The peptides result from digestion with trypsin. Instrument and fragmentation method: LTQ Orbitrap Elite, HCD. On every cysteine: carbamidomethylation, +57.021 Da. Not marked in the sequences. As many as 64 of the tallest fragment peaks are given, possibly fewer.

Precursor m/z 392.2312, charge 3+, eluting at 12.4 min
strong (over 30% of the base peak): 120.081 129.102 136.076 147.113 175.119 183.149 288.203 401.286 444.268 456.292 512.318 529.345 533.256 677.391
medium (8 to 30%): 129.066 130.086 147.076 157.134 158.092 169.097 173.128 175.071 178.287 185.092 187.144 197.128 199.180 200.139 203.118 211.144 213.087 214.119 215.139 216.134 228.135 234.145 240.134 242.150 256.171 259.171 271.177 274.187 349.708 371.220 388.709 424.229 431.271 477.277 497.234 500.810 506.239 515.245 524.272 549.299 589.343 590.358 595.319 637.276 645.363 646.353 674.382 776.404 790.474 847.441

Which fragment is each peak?
129.102 (y1-H2O), 130.086 (y1-NH3), 147.076 (a2), 147.113 (y1), 175.071 (b2), 444.268 (y8++), 477.277 (y4), 500.810 (y9++), 590.358 (y5), 677.391 (y6), 790.474 (y7)

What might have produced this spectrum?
{"SSLPLSISSRK": 0.98}